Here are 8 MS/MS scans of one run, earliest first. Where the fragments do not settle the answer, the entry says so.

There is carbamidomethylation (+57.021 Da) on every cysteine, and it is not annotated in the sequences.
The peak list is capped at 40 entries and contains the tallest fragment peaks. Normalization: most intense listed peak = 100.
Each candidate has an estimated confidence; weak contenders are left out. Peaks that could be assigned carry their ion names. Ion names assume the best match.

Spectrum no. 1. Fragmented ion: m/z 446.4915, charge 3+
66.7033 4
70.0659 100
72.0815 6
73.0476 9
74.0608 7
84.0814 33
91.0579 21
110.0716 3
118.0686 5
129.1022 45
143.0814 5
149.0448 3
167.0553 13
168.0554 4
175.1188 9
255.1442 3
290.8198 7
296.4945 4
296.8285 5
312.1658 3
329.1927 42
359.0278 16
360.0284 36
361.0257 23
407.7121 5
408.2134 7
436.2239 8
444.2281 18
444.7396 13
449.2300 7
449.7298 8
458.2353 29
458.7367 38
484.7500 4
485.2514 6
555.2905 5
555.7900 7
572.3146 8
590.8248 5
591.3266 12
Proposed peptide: unassigned

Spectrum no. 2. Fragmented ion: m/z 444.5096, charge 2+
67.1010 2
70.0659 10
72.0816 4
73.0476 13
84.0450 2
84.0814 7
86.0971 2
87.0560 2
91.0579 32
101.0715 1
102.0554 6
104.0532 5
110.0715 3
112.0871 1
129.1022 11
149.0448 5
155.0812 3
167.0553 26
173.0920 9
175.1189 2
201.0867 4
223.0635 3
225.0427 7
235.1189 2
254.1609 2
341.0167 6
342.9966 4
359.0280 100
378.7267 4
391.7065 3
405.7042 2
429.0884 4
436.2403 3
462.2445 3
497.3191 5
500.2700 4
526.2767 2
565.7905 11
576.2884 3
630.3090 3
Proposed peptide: unidentified

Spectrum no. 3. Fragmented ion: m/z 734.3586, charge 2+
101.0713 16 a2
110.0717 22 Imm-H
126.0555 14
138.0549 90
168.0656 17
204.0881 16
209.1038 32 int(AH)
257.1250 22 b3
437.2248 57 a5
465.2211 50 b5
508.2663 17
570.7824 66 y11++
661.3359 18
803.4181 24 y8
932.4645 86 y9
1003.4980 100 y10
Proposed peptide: AGQAHAEAAALAACR
Confidence in the match: probable, 90%
Other candidates: n/a
Elemental formula: C59H98N22O20S
Monoisotopic mass: 1466.7048 Da
Backbone bonds with an ion: 5 of 14
Source protein: Riboflavin biosynthesis protein RibD (CCNA_00929, A0A0H3C5Y7)

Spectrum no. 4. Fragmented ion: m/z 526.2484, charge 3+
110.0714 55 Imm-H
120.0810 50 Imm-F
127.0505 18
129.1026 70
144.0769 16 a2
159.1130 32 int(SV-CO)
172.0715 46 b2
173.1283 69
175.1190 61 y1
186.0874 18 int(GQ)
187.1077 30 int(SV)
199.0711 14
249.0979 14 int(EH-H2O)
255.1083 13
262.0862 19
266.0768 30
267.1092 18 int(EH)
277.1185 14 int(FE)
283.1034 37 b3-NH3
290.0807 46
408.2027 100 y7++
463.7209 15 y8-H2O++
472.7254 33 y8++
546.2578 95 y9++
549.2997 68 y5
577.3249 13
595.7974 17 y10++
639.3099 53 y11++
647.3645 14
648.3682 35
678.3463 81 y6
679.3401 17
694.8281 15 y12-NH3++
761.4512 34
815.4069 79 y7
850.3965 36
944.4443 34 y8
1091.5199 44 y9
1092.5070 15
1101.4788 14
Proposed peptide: NGQSVFEHEATTTR
Confidence in the match: confident, 99%
Other candidates: n/a
Elemental formula: C65H101N21O25
Monoisotopic mass: 1575.7277 Da
Backbone bonds with an ion: 9 of 13
Source protein: ABC transporter-associated protein SufB (sufB, A0A0H3C9H3)

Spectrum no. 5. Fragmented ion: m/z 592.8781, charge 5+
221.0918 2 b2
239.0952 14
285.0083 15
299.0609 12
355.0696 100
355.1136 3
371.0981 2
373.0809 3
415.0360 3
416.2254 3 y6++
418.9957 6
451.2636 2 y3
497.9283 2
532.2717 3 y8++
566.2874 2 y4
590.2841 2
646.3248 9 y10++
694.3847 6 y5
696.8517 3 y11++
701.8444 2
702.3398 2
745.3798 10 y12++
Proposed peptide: GYM(+15.99)TTIHSYTGDQPTLDTMHKDLYR
Confidence in the match: probable, 90%
Other candidates: n/a
Elemental formula: C128H194N34O43S2
Monoisotopic mass: 2959.3480 Da
Backbone bonds with an ion: 9 of 24
Source protein: Glyceraldehyde 3-phosphate dehydrogenase (CCNA_03358, A0A0H3CEP3)

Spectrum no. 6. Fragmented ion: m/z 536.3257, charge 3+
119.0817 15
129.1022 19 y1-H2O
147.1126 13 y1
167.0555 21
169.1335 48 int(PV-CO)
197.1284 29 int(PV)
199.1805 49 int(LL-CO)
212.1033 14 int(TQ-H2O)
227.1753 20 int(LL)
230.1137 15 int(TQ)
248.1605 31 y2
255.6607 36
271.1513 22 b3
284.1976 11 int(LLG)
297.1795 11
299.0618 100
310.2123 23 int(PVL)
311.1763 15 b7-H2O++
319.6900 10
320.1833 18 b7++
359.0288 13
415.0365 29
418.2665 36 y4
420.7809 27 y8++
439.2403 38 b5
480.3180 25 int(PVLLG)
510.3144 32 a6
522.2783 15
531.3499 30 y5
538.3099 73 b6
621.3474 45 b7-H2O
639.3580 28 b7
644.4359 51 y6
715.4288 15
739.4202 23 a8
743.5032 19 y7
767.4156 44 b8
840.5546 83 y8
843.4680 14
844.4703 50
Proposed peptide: GGRPAVTQPVLLGITK
Confidence in the match: confident, 99%
Other candidates: n/a
Elemental formula: C72H127N21O20
Monoisotopic mass: 1605.9566 Da
Backbone bonds with an ion: 11 of 15
Source protein: DNA-directed RNA polymerase subunit beta' (rpoC, Q9AAU1)

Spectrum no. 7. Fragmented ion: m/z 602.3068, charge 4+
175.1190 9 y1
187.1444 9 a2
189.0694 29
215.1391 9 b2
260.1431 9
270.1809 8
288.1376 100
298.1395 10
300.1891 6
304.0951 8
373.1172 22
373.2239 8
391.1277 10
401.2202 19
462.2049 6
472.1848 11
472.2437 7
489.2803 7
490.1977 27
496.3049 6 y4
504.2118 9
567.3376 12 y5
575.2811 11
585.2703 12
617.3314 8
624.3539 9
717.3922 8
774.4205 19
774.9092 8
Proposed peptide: LTGDVITYDHPDNADVIAIAHR
Confidence in the match: possible, 60%
Other candidates: n/a

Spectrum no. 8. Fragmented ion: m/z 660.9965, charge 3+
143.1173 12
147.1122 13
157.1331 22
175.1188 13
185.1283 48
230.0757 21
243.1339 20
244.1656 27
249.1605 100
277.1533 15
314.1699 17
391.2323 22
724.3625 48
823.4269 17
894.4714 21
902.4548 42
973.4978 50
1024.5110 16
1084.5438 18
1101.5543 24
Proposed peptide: no confident match

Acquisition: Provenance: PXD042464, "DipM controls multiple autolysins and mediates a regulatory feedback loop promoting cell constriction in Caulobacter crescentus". The sample was taken from Caulobacter vibrioides. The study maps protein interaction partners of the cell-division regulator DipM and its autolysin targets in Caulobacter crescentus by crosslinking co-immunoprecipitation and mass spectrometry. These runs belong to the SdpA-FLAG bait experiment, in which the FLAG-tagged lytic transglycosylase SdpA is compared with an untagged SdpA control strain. Conditions of this sample: strain: NA1000 derivative; material: cells; extract: anti-FLAG co-immunoprecipitation after formaldehyde crosslinking. Enzymatic digestion was performed using trypsin. Peptides were fragmented with HCD and the spectra were recorded on Q Exactive Plus.